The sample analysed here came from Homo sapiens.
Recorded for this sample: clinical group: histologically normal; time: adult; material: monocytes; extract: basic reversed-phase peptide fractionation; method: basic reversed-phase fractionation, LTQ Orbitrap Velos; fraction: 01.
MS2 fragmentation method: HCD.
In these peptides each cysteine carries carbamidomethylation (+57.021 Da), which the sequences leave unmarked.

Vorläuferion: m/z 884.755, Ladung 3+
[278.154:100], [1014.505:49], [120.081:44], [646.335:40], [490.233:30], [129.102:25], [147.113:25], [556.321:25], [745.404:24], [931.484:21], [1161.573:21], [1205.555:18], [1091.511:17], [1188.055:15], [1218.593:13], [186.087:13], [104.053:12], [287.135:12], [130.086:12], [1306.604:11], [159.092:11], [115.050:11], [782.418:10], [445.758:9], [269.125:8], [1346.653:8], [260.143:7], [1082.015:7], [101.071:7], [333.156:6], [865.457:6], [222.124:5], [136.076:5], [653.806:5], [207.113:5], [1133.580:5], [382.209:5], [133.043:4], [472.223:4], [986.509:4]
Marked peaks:
y1	147.113
y2	278.154
y4	490.233
y5	646.335
y6	745.404
y7	931.484
y8	1091.511
y9	1205.555
y10	1306.604
y10^2+	653.806
b1	115.050
b2	186.087
b3	287.135
b5	556.321
b7	782.418
b9	1014.505
b10	1161.573
b11	1218.593
b12	1346.653
b18^2+	1082.015
b20^2+	1188.055
y1-H2O	129.102
y1-NH3	130.086
y2-H2O	260.143
y4-H2O	472.223
b3-H2O	269.125
b4-H2O	382.209
b8-H2O	865.457
a9	986.509
a10	1133.580
int. FGQ	333.156
imm Q	101.071
imm M	104.053
imm F	120.081
imm C(cam)	133.043
imm W	159.092
Peptide candidates:
1. [Carbamyl]-AATLRPETMFGQTNCWVRPDMK (confident)
PTMs: carbamylation on the N-terminus | Elemental formula: C113H178N34O34S3 | Calculated monoisotopic mass: 2651.2407 Da | Bonds covered: 17 of 21 | Protein match: Leucine--tRNA ligase, cytoplasmic (LARS1, Q9P2J5) | Location: 291-312 | Observed mass: 2651.243 Da